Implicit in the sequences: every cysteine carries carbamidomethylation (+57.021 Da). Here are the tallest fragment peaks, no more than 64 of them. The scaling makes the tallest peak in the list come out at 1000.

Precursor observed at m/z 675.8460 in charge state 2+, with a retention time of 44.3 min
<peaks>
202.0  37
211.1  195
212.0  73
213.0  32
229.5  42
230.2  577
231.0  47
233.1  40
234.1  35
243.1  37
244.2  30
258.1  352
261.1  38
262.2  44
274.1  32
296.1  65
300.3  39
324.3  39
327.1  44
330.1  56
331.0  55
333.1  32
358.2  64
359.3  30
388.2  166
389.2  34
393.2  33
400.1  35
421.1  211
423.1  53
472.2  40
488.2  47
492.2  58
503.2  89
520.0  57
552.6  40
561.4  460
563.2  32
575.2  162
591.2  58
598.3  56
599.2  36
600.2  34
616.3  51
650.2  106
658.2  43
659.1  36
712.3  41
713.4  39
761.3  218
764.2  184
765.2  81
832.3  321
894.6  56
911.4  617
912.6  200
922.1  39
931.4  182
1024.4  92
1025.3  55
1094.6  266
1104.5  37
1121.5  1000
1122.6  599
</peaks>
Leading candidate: TQPIFNFDNVR - 99%
PTMs: none | Molecular formula: C61H91N17O18 | Calculated mass: 1349.6728 Da | Precursor error: +3.4 ppm | Bond coverage: 8 of 10 | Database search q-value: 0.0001 | Source protein: Alpha-acetolactate decarboxylase (alsD, Q04777) | Protein's organism: Bacillus subtilis | Neutral mass: 1349.677 Da
Peak assignments:
1121.5: y9
911.4: y7
1122.6: y9 isotope
230.2: b2
561.4: y9^2+
912.6: y7 isotope
764.2: y6
388.2: y3
650.2: y5
1024.4: y8
503.2: y4
765.2: y6 isotope
1025.3: y8 isotope
423.1: b4-NH3
327.1: b3
1104.5: y9-NH3
202.0: a2
389.2: y3 isotope
274.1: y2

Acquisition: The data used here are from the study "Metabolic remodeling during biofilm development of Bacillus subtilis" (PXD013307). This one is from Bacillus subtilis subsp. subtilis NCIB 3610 = ATCC 6051 = DSM 10. Conditions of this sample: strain: NCIB 3610; material: pellicle biofilm cells; time: 32 h. The proteins had been digested by trypsin. Fragment ions were generated by HCD. Low-resolution MS/MS; allow 0.5 m/z on fragment masses.